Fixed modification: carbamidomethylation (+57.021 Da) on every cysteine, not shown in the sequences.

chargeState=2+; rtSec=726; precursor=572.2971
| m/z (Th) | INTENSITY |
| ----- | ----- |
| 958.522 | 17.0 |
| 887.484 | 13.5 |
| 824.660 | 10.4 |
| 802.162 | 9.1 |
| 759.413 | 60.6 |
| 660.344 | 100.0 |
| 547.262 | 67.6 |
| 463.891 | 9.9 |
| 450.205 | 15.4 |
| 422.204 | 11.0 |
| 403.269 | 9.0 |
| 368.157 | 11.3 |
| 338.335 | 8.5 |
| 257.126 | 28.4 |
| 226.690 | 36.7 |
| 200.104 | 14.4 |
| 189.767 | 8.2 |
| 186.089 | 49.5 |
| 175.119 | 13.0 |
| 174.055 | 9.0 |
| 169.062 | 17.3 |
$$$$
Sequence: ANAQVLGNNSR (0.99)
Molecular formula: C45H78N18O17
Calculated monoisotopic mass: 1142.5792 Da
Intensity explained: 76%
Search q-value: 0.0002
Order not fixed by the main ion series: A1-N2, G7-S10
What each peak is: 660.344 = y6, 547.262 = y5, 759.413 = y7, 186.089 = b2, 257.126 = b3, 169.062 = b2-NH3, 958.522 = y9, 200.104 = internal AQ, 887.484 = y8, 175.119 = y1, 368.157 = b4-NH3

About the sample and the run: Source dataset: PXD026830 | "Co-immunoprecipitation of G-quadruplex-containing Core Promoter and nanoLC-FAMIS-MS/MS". The specimen is from Homo sapiens. Experimental condition: strain: HEK293T; material: nuclear extract; extract: pull-down with biotinylated G4-containing core promoter DNA; treatment: TMPyP4; dose: 20 µM. Cleavage enzyme: trypsin. MS instrument: Orbitrap Exploris 480 | fragmentation: HCD.